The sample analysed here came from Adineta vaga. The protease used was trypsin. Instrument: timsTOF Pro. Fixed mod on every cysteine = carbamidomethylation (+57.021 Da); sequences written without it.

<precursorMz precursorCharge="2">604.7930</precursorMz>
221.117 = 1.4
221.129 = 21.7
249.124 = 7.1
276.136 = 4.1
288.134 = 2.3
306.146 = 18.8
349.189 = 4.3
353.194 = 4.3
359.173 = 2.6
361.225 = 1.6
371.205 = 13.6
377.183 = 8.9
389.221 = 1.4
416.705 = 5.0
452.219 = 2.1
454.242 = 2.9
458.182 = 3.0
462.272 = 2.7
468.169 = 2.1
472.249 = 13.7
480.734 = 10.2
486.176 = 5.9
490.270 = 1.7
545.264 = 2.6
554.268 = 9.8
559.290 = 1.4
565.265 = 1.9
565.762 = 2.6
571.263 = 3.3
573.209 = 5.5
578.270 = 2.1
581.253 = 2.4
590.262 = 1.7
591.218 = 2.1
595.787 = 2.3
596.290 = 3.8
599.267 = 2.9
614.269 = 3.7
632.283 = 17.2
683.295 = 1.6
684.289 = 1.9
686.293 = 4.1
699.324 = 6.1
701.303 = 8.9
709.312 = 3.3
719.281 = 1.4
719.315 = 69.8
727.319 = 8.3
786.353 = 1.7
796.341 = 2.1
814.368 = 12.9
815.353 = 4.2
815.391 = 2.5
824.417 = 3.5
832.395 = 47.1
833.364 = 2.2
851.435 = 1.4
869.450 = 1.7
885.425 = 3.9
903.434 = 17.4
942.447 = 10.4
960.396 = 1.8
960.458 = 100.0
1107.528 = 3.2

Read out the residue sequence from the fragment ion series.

Precursor: m/z 604.7930; charge: 2+; neutral mass: 1207.571 Da.

y series, C-terminal residue first, counted from water plus a proton (19.018):
y? 371.205: +352.187 = unidentified residues
y? 472.249: +101.044 = T
y? 632.283: +160.034 = C(+57.02)
y? 719.315: +87.032 = S
y? 832.395: +113.080 = L/I
y? 903.434: +71.039 = A
y? 960.458: +57.024 = G
y? 1107.528: +147.070 = F
Final y -> MH+: 101.05 = T

b-ion ladder, read starting at the N-terminus, from a single proton (1.007):
b2 249.124: +248.117 = a gap that fits F + T (order open)
b3 306.146: +57.022 = G
b4 377.183: +71.037 = A
b5 490.270: +113.087 = L/I

These singly charged ions give only part of the sequence: TFGALSCT[352.187]. Each L may be isoleucine.

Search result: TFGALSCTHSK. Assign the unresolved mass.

352.187 = HSK (calculated 352.186)
Whole peptide: calculated 1207.566 Da, measured 1207.571.

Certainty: 0.99
Explained peaks:
221.129 a2+
249.124 b2+
276.136 internal FGA
288.134 b3-H2O+
306.146 b3+
349.189 a4+
353.194 y3-H2O+
359.173 b4-H2O+
371.205 y3+
377.183 b4+
389.221 internal FGAL
416.705 y7++
452.219 y8++
454.242 y4-H2O+
462.272 a5+
472.249 y4+
480.734 y9++
486.176 internal SCTH
490.270 b5+
545.264 y10-H2O++
554.268 y10++
559.290 b6-H2O+
595.787 p-H2O++
614.269 y5-H2O+
632.283 y5+
701.303 y6-H2O+
719.315 y6+
832.395 y7+
885.425 y8-H2O+
903.434 y8+
942.447 y9-H2O+
960.458 y9+
1107.528 y10+